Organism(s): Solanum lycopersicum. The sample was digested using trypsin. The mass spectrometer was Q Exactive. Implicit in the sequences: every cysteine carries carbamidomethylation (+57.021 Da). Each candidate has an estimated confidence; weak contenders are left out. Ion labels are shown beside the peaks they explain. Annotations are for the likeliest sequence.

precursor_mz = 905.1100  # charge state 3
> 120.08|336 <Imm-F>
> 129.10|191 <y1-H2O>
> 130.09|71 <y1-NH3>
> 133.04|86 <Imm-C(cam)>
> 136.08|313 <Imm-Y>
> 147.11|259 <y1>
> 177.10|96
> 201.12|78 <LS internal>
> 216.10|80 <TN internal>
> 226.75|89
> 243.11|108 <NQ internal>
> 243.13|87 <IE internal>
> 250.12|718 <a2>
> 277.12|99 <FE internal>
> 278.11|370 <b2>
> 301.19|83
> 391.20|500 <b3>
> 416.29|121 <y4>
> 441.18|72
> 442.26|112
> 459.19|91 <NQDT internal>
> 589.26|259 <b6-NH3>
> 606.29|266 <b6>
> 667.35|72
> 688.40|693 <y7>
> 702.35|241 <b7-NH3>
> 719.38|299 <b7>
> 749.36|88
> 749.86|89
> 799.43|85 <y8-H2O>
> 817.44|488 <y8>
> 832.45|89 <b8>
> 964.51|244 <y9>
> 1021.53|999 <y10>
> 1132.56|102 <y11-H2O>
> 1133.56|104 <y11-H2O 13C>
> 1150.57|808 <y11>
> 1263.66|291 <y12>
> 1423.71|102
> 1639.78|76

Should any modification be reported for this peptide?
Nope.

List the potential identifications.
- NYLSGALINQDTCIEGFEGTNGLVK: 0.99

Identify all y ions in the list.
y1, y4, y7, y8, y9, y10, y11 and y12.